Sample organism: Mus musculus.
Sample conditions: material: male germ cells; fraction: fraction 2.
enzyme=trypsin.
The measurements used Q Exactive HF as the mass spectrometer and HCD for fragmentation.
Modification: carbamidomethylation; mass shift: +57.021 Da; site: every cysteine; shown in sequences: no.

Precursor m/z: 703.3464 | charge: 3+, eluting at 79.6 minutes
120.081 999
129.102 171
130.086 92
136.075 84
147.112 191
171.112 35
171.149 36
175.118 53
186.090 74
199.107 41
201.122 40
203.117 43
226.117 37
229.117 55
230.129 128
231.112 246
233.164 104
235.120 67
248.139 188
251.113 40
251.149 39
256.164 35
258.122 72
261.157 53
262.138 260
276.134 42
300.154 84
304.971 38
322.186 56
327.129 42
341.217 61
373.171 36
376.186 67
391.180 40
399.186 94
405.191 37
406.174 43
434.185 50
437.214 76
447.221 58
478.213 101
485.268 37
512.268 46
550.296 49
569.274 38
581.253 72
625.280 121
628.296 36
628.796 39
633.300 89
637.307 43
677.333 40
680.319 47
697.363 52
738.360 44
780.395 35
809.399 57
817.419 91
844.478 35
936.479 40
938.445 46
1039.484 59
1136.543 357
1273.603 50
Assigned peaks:
ion	m/z
y1	147.112
y2	262.138
y3	391.180
y4	478.213
y5	625.280
y6	738.360
y7	809.399
y8	938.445
y9	1039.484
y10	1136.543
y11	1273.603
y11^2+	637.307
b2	276.134
y1-18	129.102
y1-17	130.086
y3-18	373.171
y11-18^2+	628.296
y11-17^2+	628.796
b2-18	258.122
b3-18	405.191
b3-17	406.174
b5-18	633.300
b7-18	817.419
b12-17^2+	677.333
a2	248.139
PT-28 internal	171.112
PT internal	199.107
LD-28 internal	201.122
LD internal	229.117
FL-28 internal	233.164
HP internal	235.120
IH internal	251.149
FL internal	261.157
LDA internal	300.154
AIH internal	322.186
FLD internal	376.186
PTEA internal	399.186
DAIH internal	437.214
FLDA internal	447.221
PTEAI internal	512.268
Imm-F	120.081
Likeliest peptide: QFFLDAIHPTEAIFSEDK
Reliability: very strong, 99%
Also possible: n/a
PTMs: none | Molecular formula: C98H142N22O30 | Mass error: -4.2 ppm | Intensity explained: 76% | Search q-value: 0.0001 | Source protein: HMG box transcription factor BBX (Bbx, Q8VBW5) | Protein's organism: Mus musculus